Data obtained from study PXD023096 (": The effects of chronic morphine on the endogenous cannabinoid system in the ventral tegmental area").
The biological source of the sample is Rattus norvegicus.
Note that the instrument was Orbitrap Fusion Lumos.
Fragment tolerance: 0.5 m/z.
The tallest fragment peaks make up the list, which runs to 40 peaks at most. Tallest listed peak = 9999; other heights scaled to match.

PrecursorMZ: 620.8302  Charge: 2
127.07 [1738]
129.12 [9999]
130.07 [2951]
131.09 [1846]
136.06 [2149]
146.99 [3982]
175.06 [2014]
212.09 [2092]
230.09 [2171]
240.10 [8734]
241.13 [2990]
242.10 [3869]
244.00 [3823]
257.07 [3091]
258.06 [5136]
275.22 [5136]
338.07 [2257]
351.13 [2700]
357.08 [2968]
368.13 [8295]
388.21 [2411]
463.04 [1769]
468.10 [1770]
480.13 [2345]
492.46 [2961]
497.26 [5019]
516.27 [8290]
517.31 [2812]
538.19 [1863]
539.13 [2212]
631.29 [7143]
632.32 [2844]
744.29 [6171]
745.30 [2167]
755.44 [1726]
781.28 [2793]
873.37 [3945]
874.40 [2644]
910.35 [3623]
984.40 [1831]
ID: [Gln->pyro-Glu]-QQQELDGALKK (confidence 99%)
PTMs: cyclisation to pyroglutamate on the N-terminus
Chemical formula: C53H89N15O19
Intensity explained: 64%
Source protein: STE20-like serine/threonine-protein kinase (Slk, O08815)
Neutral mass: 1239.646 Da
Interpreted peaks: 129.12 = y1-H2O, 146.99 = y1, 212.09 = a2, 240.10 = b2, 257.07 = y2-H2O, 275.22 = y2, 351.13 = b3-NH3, 368.13 = b3, 388.21 = y3, 480.13 = b4-NH3, 497.26 = b4, 516.27 = y5, 517.31 = y5 isotope, 631.29 = y6, 632.32 = y6 isotope, 744.29 = y7, 745.30 = y7 isotope, 873.37 = y8, 874.40 = y8 isotope, 984.40 = y9-NH3